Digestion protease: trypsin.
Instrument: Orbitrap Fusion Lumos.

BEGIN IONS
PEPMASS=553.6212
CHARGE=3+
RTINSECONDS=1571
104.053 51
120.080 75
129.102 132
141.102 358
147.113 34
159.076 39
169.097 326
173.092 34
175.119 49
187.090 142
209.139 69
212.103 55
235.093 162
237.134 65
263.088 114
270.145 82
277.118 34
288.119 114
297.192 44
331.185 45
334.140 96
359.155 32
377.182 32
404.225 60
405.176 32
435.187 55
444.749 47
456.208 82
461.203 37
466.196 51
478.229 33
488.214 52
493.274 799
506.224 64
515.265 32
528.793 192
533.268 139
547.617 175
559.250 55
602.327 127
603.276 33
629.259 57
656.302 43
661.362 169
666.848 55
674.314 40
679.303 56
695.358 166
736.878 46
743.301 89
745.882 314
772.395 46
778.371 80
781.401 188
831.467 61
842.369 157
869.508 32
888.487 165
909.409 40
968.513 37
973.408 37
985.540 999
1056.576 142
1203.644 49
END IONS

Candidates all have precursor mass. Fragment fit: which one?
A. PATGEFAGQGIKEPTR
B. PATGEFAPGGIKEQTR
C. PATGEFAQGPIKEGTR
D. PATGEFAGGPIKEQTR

B, peptide PATGEFAPGGIKEQTR.

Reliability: 0.99
Peak identities:
ion	m/z
imm(F)	120.08
a2	141.10
internal TG	159.08
b2	169.10
internal AT	173.09
y1	175.12
internal PGG	212.10
b3	270.15
internal EF	277.12
internal TGE	288.12
y5++	331.19
internal GEF	334.14
internal EQT	359.16
y3	404.23
internal GEFA	405.18
internal TGEF	435.19
y8++	444.75
b5	456.21
y9++	493.27
y10++	528.79
y4	533.27
prec-H2O+++	547.62
y11++	602.33
b6	603.28
b7-H2O	656.30
y5	661.36
y12++	666.85
b7	674.31
y13++	695.36
y14-H2O++	736.88
y14++	745.88
y15-H2O++	772.40
y15++	781.40
y7	831.47
y8	888.49
y9-NH3	968.51
y9	985.54
y10	1056.58
y11	1203.64